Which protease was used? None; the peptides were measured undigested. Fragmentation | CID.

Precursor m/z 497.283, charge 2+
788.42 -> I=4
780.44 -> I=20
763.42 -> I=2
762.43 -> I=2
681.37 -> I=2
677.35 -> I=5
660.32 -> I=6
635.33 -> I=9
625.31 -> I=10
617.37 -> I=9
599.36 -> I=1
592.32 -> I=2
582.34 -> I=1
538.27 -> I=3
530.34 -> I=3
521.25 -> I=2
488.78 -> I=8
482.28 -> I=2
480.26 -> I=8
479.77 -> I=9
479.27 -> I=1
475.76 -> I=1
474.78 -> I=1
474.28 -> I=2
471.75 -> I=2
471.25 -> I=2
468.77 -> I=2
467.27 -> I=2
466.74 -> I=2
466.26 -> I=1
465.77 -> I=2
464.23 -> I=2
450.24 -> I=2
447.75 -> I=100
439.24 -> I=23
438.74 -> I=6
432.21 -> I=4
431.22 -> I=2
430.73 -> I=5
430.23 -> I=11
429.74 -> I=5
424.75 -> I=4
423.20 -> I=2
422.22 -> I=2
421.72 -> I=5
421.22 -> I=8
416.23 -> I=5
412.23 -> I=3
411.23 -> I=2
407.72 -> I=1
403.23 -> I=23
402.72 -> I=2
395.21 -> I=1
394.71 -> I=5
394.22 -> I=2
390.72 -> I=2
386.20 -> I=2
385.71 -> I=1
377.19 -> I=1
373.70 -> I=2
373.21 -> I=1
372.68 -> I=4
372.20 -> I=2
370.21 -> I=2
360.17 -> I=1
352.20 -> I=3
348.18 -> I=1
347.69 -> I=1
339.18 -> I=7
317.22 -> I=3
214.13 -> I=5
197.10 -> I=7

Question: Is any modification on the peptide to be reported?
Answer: No modification to report.

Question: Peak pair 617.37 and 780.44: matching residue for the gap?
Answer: The interval measures 163.07 and matches tyrosine (Y), residue mass 163.06.

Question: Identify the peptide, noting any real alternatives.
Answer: GRYSGRKAV
How sure: very strong, 99%

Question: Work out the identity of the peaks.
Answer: y3 +KAV at 317.22; y5 +GR at 530.34; y6 +S at 617.37; y7 +Y at 780.44; y7++ at 390.72; y8++ +R at 468.77; b2 +GR at 214.13; b3 +Y at 377.19; b4 +S at 464.23; b5 +G at 521.25; b6 +R at 677.35; b6++ at 339.18; b7++ +K at 403.23; b8++ +A at 438.74; y6-H2O at 599.36; y7-H2O at 762.43; y7-NH3 at 763.42; b2-NH3 at 197.10; b3-NH3 at 360.17; b6-NH3 at 660.32; b7-NH3 at 788.42; b7-H2O++ at 394.22; b7-NH3++ at 394.71; b8-H2O++ at 429.74; b8-NH3++ at 430.23; p-NH3++ at 488.78

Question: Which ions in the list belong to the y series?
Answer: y3, y5, y6, y7 and y8.